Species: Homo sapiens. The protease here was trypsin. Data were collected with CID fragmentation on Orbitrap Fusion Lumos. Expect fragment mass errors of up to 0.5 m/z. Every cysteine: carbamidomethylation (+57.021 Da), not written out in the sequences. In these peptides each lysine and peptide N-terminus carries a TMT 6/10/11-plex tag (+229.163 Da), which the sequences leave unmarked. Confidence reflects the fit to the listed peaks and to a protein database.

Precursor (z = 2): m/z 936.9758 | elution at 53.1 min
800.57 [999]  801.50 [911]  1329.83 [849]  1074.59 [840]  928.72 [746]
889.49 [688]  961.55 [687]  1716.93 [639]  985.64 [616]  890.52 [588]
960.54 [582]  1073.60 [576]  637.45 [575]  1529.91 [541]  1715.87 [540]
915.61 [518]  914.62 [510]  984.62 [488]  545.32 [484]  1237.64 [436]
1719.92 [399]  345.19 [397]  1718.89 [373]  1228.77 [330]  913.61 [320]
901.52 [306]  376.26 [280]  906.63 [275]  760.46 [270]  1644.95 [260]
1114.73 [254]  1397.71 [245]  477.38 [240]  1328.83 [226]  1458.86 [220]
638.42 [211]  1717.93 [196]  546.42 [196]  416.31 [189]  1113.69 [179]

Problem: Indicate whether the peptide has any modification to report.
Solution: None.

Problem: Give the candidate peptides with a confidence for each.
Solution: {"DAETNEAIYCTK": "99%"}

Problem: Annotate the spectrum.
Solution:
y4+ 800.57
b6+ 889.49
b7+ 960.54
b8+ 1073.60
y3+ 637.45
y6+ 984.62
b3+ 545.32
b1+ 345.19
y5+ 913.61
y1+ 376.26
b5+ 760.46
y2+ 477.38
y9+ 1328.83
y3+ iso1 638.42
b3+ iso1 546.42
b2+ 416.31
y7+ 1113.69

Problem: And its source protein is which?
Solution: Ral GTPase-activating protein subunit alpha-1 (RALGAPA1, Q6GYQ0), residues 284 to 295.

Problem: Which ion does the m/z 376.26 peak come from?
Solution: For m/z 376.26, the assignment is y1+: the last residue (K), charge 1+.